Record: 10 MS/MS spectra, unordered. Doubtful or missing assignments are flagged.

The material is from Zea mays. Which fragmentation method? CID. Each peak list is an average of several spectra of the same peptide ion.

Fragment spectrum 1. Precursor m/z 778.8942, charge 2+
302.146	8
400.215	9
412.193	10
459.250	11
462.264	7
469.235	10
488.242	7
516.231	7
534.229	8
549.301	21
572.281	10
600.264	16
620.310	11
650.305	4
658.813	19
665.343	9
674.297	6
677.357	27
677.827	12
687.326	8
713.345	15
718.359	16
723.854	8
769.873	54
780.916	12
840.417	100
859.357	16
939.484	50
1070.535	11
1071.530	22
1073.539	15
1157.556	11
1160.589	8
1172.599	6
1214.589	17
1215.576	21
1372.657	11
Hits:
- LAGTGSMVYQSLMAK	99%
Residues the ladder does not order: L1-A2, G3-T4, L12-K15
Fragment annotation:
b5	400.22
y7-NH3++	412.19
y4	462.26
b6-H2O	469.24
y5	549.30
b7-H2O	600.26
y6	677.36
y13-H2O++	677.83
y14-H2O++	713.35
precursor-H2O++	769.87
y7	840.42
y8	939.48
y9	1070.54
y10	1157.56
y11	1214.59
y11 iso1	1215.58
y13	1372.66

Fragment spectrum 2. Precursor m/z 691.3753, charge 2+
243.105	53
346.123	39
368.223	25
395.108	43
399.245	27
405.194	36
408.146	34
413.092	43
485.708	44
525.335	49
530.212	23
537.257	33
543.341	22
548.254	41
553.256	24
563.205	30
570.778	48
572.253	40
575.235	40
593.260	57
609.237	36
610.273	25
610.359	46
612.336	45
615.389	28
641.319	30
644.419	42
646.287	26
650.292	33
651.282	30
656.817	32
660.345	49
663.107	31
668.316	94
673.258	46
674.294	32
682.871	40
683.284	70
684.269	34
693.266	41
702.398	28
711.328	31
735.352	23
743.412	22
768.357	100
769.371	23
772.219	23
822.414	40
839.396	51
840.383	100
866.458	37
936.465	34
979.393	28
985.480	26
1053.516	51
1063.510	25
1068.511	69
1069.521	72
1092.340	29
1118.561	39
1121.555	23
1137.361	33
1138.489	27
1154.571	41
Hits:
- KVTTIAGTGSAGYR	99%
Residues the ladder does not order: K1-V2, T4-I5, S10-R14
Fragment annotation:
b5-H2O	525.34
b5	543.34
y5	553.26
y6-NH3	593.26
y6	610.27
precursor-NH3++	682.87
y7	711.33
y8	768.36
y8 iso1	769.37
y9	839.40
y11	1053.52
y12	1154.57

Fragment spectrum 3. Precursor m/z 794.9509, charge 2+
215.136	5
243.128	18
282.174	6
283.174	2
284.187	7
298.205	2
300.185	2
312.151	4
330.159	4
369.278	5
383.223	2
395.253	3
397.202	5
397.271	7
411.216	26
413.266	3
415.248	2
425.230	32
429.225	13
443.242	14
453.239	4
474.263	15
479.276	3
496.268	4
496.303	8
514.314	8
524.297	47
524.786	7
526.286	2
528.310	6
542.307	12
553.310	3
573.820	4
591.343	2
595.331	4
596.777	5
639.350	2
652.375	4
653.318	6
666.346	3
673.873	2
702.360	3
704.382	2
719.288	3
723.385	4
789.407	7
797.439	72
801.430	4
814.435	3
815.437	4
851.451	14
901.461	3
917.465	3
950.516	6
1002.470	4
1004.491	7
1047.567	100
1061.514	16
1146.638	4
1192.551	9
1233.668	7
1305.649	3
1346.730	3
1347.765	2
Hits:
- IEISVPVGAQVVYSK	99%
Residues the ladder does not order: I1-E2, G8-A9, Y13-K15
Fragment annotation:
a2	215.14
b2	243.13
ISV-H2O internal	282.17
ISV-H2O internal iso1	283.17
ISV internal	300.19
EIS-H2O internal	312.15
EIS internal	330.16
SVPV internal	383.22
y3	397.20
a4	415.25
b4-H2O	425.23
EISV internal	429.23
b4	443.24
PVGAQ internal	453.24
y4	496.27
a5	514.31
y10++	524.30
b5	542.31
y11++	573.82
y5	595.33
b6	639.35
y13++	673.87
y6	723.39
y8	851.45
y9	950.52
y10	1047.57
y11	1146.64
y12	1233.67
y13	1346.73

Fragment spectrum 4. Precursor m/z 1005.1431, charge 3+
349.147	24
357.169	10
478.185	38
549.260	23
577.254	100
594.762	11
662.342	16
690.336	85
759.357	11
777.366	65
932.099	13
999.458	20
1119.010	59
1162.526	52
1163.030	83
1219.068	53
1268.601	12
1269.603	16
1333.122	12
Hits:
- GYQEVLSPNIYNMQLWETSGHAANYK	60%
Fragment annotation:
b3	349.15
QEV internal	357.17
b4	478.19
y5-NH3	549.26
b5	577.25
a6	662.34
b6	690.34
b7-H2O	759.36
b7	777.37
precursor-NH3+++	999.46
y19++	1119.01
y20++	1162.53
y20++ iso1	1163.03
y21++	1219.07
y22++	1268.60
y23++	1333.12

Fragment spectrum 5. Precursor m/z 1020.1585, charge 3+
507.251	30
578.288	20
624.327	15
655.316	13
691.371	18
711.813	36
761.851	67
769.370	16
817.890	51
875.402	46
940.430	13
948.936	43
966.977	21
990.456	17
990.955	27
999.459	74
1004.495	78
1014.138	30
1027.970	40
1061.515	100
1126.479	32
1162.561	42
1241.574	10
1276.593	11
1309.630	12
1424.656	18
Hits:
- GVAADLSHC[Carbamidomethyl]NTPAQVLDFTGPSELASC[Carbamidomethyl]LK	90%
Residues the ladder does not order: G1-T11, P12-Q14, P21-E23, S26-K29
Fragment annotation:
y4	507.25
y5	578.29
PAQVLD internal	624.33
y12++	655.32
y6	691.37
b14++	711.81
y14++	769.37
b16++	817.89
b17++	875.40
b18-NH3++	940.43
b18++	948.94
y18++	966.98
b19-H2O++	990.46
b19-NH3++	990.96
b19++	999.46
y9	1004.50
precursor-H2O+++	1014.14
b20++	1027.97
y10	1061.52
b11	1126.48
y11	1162.56
b25++	1276.59
y12	1309.63
y13	1424.66

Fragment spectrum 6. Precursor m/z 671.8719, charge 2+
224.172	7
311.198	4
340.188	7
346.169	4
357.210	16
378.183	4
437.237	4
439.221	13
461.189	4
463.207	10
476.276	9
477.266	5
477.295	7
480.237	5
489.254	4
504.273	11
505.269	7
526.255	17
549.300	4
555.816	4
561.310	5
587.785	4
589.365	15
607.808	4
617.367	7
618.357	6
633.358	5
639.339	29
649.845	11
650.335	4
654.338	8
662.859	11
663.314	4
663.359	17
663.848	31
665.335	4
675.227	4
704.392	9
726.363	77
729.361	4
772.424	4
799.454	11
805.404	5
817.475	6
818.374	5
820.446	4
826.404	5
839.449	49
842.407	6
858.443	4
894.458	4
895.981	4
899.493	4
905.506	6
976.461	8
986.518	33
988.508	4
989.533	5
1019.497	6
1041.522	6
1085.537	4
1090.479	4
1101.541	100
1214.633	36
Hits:
- KIDFLSLSYTR	99%
Residues the ladder does not order: Y9-R11
Fragment annotation:
b2-H2O	224.17
b3-NH3	340.19
b3	357.21
y3	439.22
DFLS internal	463.21
a4	476.28
b4	504.27
b4 iso1	505.27
y4	526.26
a5	589.37
y10++	607.81
b5	617.37
y5	639.34
precursor-H2O++	662.86
precursor-NH3++	663.36
b6	704.39
y6	726.36
b7-H2O	799.45
b7	817.48
y7	839.45
y8	986.52
y9	1101.54
y10	1214.63

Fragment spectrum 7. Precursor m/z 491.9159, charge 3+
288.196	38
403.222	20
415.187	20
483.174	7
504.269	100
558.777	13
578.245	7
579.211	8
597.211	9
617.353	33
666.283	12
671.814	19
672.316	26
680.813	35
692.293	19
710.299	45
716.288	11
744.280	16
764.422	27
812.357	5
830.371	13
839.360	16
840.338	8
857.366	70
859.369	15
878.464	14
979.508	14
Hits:
- IEDHTNFITDIR	99%
Residues the ladder does not order: E2-D3, I11-R12
Fragment annotation:
y2	288.20
y3	403.22
EDHT internal	483.17
y4	504.27
y9++	558.78
b5-H2O	578.25
y5	617.35
y11-H2O++	671.81
y11-NH3++	672.32
y11++	680.81
b6-H2O	692.29
b6	710.30
y6	764.42
b7-H2O	839.36
b7-NH3	840.34
b7	857.37
y7	878.46
y8	979.51

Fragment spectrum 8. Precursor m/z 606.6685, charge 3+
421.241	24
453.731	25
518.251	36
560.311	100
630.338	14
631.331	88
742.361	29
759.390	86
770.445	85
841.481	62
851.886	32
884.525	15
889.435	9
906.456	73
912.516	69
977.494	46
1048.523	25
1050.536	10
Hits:
- KQFGVPLAAFQLNQEK	90%
Residues the ladder does not order: K1-V5, P6-L7, N13-K16
Fragment annotation:
b8++	421.24
y7++	453.73
y4	518.25
b5	560.31
y5	631.33
y6-NH3	742.36
y6	759.39
b7	770.45
b8	841.48
a9	884.53
y7-NH3	889.44
y7	906.46
b9	912.52
y8	977.49
y9	1048.52

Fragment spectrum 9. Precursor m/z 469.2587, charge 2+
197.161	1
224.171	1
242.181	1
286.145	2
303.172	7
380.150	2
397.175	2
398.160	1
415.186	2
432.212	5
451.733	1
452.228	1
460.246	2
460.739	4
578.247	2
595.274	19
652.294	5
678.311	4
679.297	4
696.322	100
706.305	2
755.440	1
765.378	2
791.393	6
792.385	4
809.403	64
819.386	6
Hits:
- KLTYEQR	99%
Residues the ladder does not order: Q6-R7
Fragment annotation:
b2-H2O	224.17
b2	242.18
y2-NH3	286.15
y2	303.17
y3-NH3	415.19
y3	432.21
precursor-H2O++	460.25
precursor-NH3++	460.74
y4-NH3	578.25
y4	595.27
y5-H2O	678.31
y5-NH3	679.30
y5	696.32
y6-H2O	791.39
y6-NH3	792.39
y6	809.40

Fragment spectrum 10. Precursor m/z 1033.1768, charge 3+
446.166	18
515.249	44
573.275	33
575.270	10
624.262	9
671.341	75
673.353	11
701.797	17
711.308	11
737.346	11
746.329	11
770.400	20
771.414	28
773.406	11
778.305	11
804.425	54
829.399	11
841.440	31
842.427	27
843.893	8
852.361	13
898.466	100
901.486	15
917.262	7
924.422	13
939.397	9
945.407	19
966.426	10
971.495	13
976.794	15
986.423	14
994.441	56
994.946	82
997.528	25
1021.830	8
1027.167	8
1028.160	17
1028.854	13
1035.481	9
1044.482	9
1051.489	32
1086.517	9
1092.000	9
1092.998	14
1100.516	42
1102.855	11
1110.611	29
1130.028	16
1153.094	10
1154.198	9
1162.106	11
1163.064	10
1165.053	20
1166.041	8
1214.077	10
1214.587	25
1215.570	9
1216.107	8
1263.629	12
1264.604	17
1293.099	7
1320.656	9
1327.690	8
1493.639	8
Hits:
- IGC[Carbamidomethyl]DQGFAYLHSAAPDANVLVGAVVGGPDAR	90%
Residues the ladder does not order: I1-D4, Q5-F7, A8-A14, P15-D16, A17-V19, P28-R31
Fragment annotation:
b4	446.17
y5	515.25
y7	671.34
b13-H2O++	701.80
b14++	746.33
y8	770.40
b7	778.31
y9	841.44
b16++	852.36
y10	898.47
b19++	994.44
b19++ iso1	994.95
y11	997.53
precursor-H2O+++	1027.17
b21-NH3++	1092.00
b21++	1100.52
y12	1110.61
b24++	1214.08
b24++ iso1	1214.59
b25++	1263.63
b27++	1320.66